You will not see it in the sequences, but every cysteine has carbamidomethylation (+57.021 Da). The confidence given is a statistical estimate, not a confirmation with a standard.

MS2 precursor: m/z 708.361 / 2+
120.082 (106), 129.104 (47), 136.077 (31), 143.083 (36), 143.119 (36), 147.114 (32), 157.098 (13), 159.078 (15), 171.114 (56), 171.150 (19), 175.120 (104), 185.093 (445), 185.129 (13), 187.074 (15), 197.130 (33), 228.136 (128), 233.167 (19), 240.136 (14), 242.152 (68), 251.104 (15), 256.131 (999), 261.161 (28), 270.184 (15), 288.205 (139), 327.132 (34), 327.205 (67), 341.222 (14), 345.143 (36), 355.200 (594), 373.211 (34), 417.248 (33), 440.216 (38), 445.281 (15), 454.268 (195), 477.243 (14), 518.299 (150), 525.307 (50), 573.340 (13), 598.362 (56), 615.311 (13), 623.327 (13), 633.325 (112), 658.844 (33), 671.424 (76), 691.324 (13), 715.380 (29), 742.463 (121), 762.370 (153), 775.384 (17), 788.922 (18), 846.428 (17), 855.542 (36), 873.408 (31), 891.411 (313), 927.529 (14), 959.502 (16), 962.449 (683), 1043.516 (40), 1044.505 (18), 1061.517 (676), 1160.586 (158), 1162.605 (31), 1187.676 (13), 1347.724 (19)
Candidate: [Acetyl]-AAAVVAEEDTELR [0.99]
Cleavages seen: 11 of 12 | From protein: Centrosomal protein 43 (CEP43, O95684) | Residues: 5-17 | Organism: Homo sapiens | Stretches of unproven order: A1-A2
Annotated peaks: internal AA 143.083 | internal AV-CO 143.119 | a2 157.098 | internal AV 171.114 | y1 175.120 | b2 185.093 | a3 228.136 | internal AAV 242.152 | b3 256.131 | internal AVV 270.184 | y2 288.205 | a4 327.205 | internal AAVV 341.222 | b4 355.200 | y3 417.248 | b5 454.268 | y4 518.299 | b6 525.307 | y5-H2O 615.311 | y5 633.325 | y6 762.370 | y7-H2O 873.408 | y7 891.411 | y8 962.449 | y9-H2O 1043.516 | y9 1061.517 | y10 1160.586

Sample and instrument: Origin (species): Homo sapiens. Fragmentation | HCD.